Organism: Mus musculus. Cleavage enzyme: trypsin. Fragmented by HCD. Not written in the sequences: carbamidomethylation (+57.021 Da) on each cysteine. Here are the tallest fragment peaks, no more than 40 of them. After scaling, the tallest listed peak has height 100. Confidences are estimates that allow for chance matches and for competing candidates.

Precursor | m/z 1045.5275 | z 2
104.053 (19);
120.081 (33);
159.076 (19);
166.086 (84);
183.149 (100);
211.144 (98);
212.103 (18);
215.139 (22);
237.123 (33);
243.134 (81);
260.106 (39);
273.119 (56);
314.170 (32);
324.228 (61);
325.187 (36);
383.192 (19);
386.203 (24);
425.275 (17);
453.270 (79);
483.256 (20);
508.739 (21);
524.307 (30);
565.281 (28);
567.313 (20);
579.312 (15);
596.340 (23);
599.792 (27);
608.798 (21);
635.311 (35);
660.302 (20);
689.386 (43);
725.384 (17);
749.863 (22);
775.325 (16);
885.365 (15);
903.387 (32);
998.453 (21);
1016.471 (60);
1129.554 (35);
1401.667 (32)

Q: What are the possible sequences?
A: MQGTLEDQIISANPLLEAF - confident

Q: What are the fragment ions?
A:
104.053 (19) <immonium M>;
120.081 (33) <immonium F>;
159.076 (19) <unassigned>;
166.086 (84) <y1>;
183.149 (100) <unassigned>;
211.144 (98) <unassigned>;
212.103 (18) <unassigned>;
215.139 (22) <unassigned>;
237.123 (33) <y2>;
243.134 (81) <unassigned>;
260.106 (39) <b2>;
273.119 (56) <SAN internal>;
314.170 (32) <LEA internal>;
324.228 (61) <PLL internal>;
325.187 (36) <NPL internal>;
383.192 (19) <unassigned>;
386.203 (24) <ISAN internal>;
425.275 (17) <unassigned>;
453.270 (79) <PLLE internal>;
483.256 (20) <unassigned>;
508.739 (21) <unassigned>;
524.307 (30) <PLLEA internal>;
565.281 (28) <unassigned>;
567.313 (20) <unassigned>;
579.312 (15) <unassigned>;
596.340 (23) <unassigned>;
599.792 (27) <unassigned>;
608.798 (21) <unassigned>;
635.311 (35) <unassigned>;
660.302 (20) <b6>;
689.386 (43) <y6>;
725.384 (17) <unassigned>;
749.863 (22) <unassigned>;
775.325 (16) <b7>;
885.365 (15) <unassigned>;
903.387 (32) <b8>;
998.453 (21) <b9-H2O>;
1016.471 (60) <b9>;
1129.554 (35) <b10>;
1401.667 (32) <b13>

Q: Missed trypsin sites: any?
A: Missed cleavages: none.

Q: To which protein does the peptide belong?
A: Myosin-2 (Myh2, G3UW82), residues 215 to 233 (not unique: other genes encoding it, 3).

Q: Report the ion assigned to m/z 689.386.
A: Identity of m/z 689.386: y6 - the last 6 residues (PLLEAF), charge 1+.